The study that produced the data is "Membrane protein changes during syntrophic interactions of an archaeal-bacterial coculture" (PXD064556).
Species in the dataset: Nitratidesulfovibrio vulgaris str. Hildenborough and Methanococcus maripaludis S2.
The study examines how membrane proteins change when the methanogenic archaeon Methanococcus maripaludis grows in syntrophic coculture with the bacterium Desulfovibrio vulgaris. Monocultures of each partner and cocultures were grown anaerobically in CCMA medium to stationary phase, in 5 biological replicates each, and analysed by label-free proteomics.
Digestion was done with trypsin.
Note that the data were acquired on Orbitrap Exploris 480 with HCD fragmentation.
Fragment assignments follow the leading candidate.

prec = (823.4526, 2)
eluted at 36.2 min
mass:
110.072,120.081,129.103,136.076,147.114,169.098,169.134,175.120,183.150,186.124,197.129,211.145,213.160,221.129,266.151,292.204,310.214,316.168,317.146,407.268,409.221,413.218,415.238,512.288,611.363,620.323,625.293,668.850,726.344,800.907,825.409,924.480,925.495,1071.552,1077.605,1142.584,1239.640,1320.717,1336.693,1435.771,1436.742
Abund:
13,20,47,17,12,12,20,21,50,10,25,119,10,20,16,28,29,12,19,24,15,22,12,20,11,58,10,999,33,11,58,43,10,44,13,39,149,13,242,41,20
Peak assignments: 668.850 is y_12(2+) | 1336.693 is y_12 | 1239.640 is y_11 | 211.145 is b_2 | 825.409 is y_7 | 620.323 is y_11(2+) | 183.150 is a_2 | 1071.552 is y_9 | 924.480 is y_8 | 1435.771 is y_13 | 1142.584 is y_10 | 726.344 is y_6 | 310.214 is b_3 | 292.204 is b_3-H2O | 197.129 is int(PV) | 407.268 is b_4 | 413.218 is int(PPAF) | 175.120 is y_1 | 169.134 is int(PV-CO) | 120.081 is imm(F) | 512.288 is int(PPAFV) | 136.076 is imm(Y) | 266.151 is int(PPA) | 409.221 is y_3 | 169.098 is int(PA) | 415.238 is int(PAFV) | 316.168 is int(PAF) | 625.293 is y_5
Best candidate: LPVPPAFVVTSEAYR
Match confidence: very high, 99%
Could also be: none in contention
Modifications: none; Molecular formula: C78H120N18O21; Share of listed intensity explained: 91%; Protein match: Phosphoenolpyruvate synthase (ppsA, Q6LY97); Protein positions: 33-47; Organism: Methanococcus maripaludis; Neutral mass: 1644.891 Da; Residues the ladder does not order: L1-P2, S11-E12, A13-Y14